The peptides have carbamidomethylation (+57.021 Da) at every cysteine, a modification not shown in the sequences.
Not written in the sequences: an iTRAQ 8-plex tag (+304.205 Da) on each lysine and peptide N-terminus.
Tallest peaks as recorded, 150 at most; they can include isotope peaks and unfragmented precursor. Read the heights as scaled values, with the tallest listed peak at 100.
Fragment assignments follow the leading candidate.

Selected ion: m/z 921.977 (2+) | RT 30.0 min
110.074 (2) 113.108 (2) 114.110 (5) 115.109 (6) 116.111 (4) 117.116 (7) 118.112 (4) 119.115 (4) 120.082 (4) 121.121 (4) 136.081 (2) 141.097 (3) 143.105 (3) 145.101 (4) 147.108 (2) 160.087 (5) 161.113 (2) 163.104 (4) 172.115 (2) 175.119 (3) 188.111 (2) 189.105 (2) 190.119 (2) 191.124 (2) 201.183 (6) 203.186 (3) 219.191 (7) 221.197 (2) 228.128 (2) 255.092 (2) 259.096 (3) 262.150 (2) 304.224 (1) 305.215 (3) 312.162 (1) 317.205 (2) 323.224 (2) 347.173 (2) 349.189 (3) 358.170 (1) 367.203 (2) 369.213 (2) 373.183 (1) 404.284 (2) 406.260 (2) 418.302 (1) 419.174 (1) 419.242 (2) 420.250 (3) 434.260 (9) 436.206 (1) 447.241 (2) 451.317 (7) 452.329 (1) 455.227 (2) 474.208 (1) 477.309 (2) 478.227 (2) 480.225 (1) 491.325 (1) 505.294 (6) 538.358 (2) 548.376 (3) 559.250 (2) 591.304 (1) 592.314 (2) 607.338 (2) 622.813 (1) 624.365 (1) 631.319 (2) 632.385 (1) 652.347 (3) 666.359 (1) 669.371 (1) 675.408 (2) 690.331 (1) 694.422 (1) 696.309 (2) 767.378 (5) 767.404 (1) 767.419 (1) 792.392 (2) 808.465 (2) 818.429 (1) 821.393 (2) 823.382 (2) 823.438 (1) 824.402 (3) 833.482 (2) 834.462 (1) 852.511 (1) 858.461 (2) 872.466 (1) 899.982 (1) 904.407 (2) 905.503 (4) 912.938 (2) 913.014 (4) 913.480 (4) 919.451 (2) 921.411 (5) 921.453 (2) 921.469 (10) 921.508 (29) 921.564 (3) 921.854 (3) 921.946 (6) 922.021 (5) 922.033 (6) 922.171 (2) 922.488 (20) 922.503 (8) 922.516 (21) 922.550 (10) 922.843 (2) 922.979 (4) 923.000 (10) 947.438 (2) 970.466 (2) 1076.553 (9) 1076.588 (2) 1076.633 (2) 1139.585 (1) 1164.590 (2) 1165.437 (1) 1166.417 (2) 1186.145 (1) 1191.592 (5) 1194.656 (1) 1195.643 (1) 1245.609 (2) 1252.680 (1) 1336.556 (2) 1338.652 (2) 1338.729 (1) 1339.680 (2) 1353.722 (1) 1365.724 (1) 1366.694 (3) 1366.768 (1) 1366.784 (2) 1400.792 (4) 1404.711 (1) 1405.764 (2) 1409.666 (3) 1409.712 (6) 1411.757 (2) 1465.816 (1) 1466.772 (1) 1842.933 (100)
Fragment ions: 113.11 [reporter]; 114.11 [reporter]; 115.11 [reporter]; 116.11 [reporter]; 117.12 [reporter]; 118.11 [reporter]; 119.12 [reporter]; 121.12 [reporter]; 175.12 [y1]; 262.15 [y2]; 305.22 [tag ion]; 349.19 [y3]; 406.26 [a1]; 434.26 [b1]; 478.23 [y4]; 505.29 [b2]; 591.30 [y5]; 624.37 [a3]; 767.38 [b4]; 824.40 [b5]; 1076.55 [y10]; 1191.59 [y11]; 1338.65 [y12]; 1365.72 [b10]; 1409.71 [y13]; 1842.93 [precursor]
Best match: EAFDGVSLELESSR
Confidence: 0.99
Modifications: only the fixed ones
Molecular formula: C72[13C]7H127N20[15N]O29
Calculated mass: 1841.9314 Da
Bond coverage: 10 of 13
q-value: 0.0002
Measured neutral mass: 1841.939 Da
Order not shown by the fragments: V6-E9

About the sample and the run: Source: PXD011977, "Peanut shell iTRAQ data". Source organism: Arachis hypogaea. Sample conditions: run type: fraction series; material: shell; extract: high-pH reversed-phase peptide fraction; itraq channels: mixed treatment conditions. The proteins had been digested by trypsin. These spectra were measured on TripleTOF 5600.